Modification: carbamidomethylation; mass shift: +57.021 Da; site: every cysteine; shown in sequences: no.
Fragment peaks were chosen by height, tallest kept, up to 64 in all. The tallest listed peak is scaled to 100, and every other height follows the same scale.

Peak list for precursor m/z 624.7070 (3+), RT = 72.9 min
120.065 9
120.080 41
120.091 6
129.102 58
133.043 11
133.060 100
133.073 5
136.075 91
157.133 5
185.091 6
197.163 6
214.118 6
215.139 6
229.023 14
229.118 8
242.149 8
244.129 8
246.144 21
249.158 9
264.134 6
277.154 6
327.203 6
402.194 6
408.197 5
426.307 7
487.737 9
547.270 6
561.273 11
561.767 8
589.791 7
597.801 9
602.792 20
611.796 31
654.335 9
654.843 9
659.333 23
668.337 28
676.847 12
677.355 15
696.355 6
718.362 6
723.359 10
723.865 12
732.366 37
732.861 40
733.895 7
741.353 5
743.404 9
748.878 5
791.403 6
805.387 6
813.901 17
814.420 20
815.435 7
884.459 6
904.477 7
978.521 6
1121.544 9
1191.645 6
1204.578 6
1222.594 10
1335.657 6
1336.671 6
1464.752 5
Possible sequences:
- KLAAAILGGVDQIHIKPGA, probability 60%
Fragment annotation: 244.129 = y3, 978.521 = y9, 1191.645 = y12

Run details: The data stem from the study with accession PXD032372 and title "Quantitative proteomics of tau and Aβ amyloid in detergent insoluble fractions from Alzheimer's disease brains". Species sampled: Homo sapiens. The sample: material: frontal cortex; clinical group: Alzheimer's disease. The digest was prepared with Lys-N. Instrument: Orbitrap Eclipse; fragmentation: HCD.